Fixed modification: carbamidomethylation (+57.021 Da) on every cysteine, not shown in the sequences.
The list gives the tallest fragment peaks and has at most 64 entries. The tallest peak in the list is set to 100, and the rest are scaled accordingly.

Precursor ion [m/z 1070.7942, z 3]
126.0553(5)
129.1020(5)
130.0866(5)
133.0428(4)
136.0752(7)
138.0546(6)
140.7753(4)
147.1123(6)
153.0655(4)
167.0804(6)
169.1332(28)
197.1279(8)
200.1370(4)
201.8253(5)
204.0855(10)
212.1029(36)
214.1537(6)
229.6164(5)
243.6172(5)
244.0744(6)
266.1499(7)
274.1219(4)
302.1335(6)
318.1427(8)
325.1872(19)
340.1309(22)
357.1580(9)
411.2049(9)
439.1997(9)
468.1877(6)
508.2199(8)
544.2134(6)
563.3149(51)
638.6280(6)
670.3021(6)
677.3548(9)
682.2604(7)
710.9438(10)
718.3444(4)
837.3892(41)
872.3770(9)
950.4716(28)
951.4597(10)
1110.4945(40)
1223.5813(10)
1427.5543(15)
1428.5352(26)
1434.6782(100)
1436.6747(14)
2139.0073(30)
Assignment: CVPVCFGGCHNGVCTAPNLCICNPGYVK, probability 90%
Elemental formula: C134H208N40O40S6
Precursor mass error: -5.9 ppm
Cleavages seen: 9 of 27
Source protein: Fibrillin-2 (LOC724421, A0A7M7MVC3)
Location: 616-643
Protein's organism: Apis mellifera
Neutral mass: 3209.361 Da
Fragment assignments: 129.10 = y1-H2O, 130.09 = y1-NH3, 133.04 = a1, 136.08 = imm. Y, 147.11 = y1, 169.13 = VP-CO internal, 197.13 = VP internal, 212.10 = PN internal, 274.12 = LC internal, 318.14 = PGY internal, 325.19 = PNL internal, 357.16 = b3, 563.31 = y5, 677.35 = y6, 837.39 = y7, 950.47 = y8, 1110.49 = y9, 1223.58 = y10, 1427.55 = b13-NH3, 1434.68 = y12

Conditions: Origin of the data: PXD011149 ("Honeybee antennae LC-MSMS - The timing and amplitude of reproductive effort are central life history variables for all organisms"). Organism: Apis mellifera. The protease here was trypsin. Data were collected on Q Exactive.